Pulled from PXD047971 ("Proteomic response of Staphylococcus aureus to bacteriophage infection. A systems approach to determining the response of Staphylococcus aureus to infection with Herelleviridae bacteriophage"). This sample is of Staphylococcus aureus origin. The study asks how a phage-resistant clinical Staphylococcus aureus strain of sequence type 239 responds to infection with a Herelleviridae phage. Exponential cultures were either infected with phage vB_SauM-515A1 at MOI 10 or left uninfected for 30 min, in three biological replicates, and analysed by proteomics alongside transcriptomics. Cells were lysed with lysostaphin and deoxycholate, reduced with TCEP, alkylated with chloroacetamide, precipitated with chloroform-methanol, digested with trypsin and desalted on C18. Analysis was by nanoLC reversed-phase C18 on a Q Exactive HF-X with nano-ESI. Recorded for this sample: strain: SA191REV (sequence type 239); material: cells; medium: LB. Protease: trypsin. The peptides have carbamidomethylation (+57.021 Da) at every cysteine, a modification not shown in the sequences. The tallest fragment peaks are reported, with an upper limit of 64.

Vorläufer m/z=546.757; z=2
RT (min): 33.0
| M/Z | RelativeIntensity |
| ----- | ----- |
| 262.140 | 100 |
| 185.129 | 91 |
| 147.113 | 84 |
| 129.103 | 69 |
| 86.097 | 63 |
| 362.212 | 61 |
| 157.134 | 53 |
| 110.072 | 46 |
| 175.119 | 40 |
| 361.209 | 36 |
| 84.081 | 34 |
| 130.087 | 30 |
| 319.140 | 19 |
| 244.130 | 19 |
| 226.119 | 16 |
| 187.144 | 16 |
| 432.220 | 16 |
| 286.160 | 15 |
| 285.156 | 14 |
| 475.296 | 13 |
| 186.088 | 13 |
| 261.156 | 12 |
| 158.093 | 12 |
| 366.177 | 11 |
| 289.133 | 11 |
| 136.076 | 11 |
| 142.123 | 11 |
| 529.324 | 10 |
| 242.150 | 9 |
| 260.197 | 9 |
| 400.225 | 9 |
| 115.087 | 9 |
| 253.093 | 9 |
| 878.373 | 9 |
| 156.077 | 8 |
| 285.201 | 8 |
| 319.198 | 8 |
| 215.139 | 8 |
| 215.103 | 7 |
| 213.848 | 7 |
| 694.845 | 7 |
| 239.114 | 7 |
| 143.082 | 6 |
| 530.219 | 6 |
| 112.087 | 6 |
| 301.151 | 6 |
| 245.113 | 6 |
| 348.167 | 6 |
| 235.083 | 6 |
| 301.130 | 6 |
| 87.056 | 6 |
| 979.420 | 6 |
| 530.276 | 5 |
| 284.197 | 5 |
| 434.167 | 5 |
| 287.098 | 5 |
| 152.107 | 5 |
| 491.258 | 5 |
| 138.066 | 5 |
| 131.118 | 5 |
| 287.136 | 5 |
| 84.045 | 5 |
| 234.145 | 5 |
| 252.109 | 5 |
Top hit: LTGEDEETAK (0.90)
PTMs: none
Monoisotopic mass: 1091.4982 Da
Cleavages seen: 4 of 9
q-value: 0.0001
Ion assignments:
mz,ion
147.113,y1+ +K
319.198,y3+ +TA
878.373,y8+
979.420,y9+ +T
215.139,b2+ +LT
129.103,y1-H2O+
130.087,y1-NH3+
187.144,a2+
84.045,imm(E-H2O)
84.081,imm(K-NH3)
86.097,imm(L/I)